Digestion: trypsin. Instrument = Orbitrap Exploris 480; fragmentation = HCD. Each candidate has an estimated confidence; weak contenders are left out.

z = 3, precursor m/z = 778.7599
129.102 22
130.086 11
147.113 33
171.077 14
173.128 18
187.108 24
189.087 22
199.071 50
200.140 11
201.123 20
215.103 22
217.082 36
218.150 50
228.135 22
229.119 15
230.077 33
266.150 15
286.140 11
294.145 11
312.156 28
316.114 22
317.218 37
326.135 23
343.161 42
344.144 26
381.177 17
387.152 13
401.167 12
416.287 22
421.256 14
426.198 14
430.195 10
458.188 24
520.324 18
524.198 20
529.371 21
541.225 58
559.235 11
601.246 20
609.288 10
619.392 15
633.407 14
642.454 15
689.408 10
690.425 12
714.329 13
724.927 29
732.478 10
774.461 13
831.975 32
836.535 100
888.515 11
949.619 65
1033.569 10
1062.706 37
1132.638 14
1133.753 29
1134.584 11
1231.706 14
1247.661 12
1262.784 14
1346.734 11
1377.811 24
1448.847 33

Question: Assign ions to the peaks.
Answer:
- y1, 147.113
- y2, 218.150
- y3, 317.218
- y4, 416.287
- y5, 529.371
- y6, 642.454
- y8, 836.535
- y9, 949.619
- y10, 1062.706
- y12, 1262.784
- y13, 1377.811
- y13++, 689.408
- y14, 1448.847
- y14++, 724.927
- y15++, 774.461
- y16++, 831.975
- y17++, 888.515
- b2, 217.082
- b5, 559.235
- y1-H2O, 129.102
- y1-NH3, 130.086
- y2-H2O, 200.140
- y2-NH3, 201.123
- b2-H2O, 199.071
- b3-H2O, 312.156
- b4-H2O, 426.198
- b5-H2O, 541.225
- a2, 189.087
- int. DV-CO, 187.108
- int. DV, 215.103
- int. LN, 228.135
- int. DI, 229.119
- int. ND, 230.077
- int. DVA, 286.140
- int. ADE, 316.114
- int. LND, 343.161
- int. DID, 344.144
- int. ADEA, 387.152
- int. DVAD, 401.167
- int. LLGH, 421.256
- int. SLND, 430.195
- int. NDID, 458.188

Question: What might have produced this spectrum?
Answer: ESLNDIDVADEALLGHILVVAK
Confidence: 0.99